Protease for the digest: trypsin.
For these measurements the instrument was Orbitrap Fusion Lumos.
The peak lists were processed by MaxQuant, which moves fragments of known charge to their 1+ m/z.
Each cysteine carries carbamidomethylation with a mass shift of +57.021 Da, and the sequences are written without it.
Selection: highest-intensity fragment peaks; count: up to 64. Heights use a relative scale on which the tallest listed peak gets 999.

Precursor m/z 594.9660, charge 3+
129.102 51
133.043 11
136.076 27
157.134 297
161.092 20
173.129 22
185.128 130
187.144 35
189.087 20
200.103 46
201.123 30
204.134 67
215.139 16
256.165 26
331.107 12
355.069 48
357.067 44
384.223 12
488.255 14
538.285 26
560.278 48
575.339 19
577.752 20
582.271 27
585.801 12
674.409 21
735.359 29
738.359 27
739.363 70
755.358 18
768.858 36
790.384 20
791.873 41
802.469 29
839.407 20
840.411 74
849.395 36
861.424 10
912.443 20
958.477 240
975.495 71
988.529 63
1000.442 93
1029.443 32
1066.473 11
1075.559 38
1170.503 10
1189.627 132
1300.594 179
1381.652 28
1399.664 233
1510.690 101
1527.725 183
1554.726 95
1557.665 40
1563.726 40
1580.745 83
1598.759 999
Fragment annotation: no assignments
Candidate: unidentified
Measured neutral mass: 1781.876 Da